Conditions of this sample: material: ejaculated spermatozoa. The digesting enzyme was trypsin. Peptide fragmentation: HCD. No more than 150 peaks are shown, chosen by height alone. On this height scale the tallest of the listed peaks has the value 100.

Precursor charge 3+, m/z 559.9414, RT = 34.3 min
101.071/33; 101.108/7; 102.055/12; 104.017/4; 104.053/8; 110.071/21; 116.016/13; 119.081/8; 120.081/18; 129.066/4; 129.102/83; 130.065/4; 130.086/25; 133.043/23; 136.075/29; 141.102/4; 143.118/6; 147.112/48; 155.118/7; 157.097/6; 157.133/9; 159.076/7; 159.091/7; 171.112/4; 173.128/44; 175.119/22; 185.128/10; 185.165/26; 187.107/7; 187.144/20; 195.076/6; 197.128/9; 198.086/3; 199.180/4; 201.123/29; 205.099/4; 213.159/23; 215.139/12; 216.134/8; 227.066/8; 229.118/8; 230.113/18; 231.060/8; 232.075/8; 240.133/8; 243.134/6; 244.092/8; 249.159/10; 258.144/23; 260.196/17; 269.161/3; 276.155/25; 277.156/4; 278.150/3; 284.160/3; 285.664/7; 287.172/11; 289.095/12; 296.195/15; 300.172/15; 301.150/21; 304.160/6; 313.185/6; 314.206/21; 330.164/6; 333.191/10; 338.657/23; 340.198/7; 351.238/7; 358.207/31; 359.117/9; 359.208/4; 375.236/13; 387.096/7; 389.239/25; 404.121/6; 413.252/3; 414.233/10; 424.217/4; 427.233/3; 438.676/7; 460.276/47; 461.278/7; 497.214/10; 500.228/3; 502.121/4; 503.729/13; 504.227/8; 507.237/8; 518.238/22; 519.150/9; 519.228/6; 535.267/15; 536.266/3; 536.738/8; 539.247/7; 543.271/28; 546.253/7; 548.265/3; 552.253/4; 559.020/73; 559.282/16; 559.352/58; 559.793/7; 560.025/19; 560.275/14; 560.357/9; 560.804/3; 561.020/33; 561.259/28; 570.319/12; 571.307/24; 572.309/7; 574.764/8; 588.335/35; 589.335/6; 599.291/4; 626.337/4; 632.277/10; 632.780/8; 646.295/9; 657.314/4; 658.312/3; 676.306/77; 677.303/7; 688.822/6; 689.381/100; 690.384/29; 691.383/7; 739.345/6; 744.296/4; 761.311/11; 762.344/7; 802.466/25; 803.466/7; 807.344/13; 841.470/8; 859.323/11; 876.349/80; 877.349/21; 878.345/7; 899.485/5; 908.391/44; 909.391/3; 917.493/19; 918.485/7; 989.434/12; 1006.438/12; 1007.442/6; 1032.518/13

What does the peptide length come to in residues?
Its length is 15 residues.

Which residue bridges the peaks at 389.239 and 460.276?
The interval measures 71.037 and matches alanine (A), residue mass 71.037.

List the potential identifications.
KSAAC[+57.0215]QDDLTQALEK
P(correct): 99%
Could also be: none close

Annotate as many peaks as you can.
147.112 is y1 +K, 276.155 is y2 +E, 389.239 is y3 +L, 460.276 is y4 +A, 588.335 is y5 +Q, 689.381 is y6 +T, 802.466 is y7 +L, 917.493 is y8 +D, 1032.518 is y9 +D, 216.134 is b2 +KS, 287.172 is b3 +A, 358.207 is b4 +A, 518.238 is b5 +C[+57.0215], 646.295 is b6 +Q, 876.349 is b8 +DD, 438.676 is b8++, 989.434 is b9 +L, 129.102 is y1-H2O, 130.086 is y1-NH3, 258.144 is y2-H2O, 570.319 is y5-H2O, 571.307 is y5-NH3, 285.664 is y5-H2O++, 899.485 is y8-H2O, 269.161 is b3-H2O, 340.198 is b4-H2O, 500.228 is b5-H2O, 744.296 is b7-NH3, 859.323 is b8-NH3, 536.738 is b10-H2O++, 101.108 is a1, 230.113 is internal-SAA, 301.150 is internal-TQA, 313.185 is internal-QAL, 330.164 is internal-DLT, 359.117 is internal-QDD, 404.121 is internal-C[+57.0215]QD, 414.233 is internal-LTQA, 519.150 is internal-C[+57.0215]QDD, 101.071 is imm. Q, 102.055 is imm. E, 133.043 is imm. C(cam), 277.156 is y2 isotope, 359.208 is b4 isotope, 461.278 is y4 isotope, 572.309 is y5-NH3 isotope, 589.335 is y5 isotope, 690.384 is y6 isotope, 691.383 is y6 2nd isotope, 803.466 is y7 isotope, 877.349 is b8 isotope, 878.345 is b8 2nd isotope

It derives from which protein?
Polyamine-modulated factor 1-binding protein 1 (PMFBP1, Q8TBY8), residues 737 to 751.

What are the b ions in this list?
b2, b3, b4, b5, b6, b8 and b9.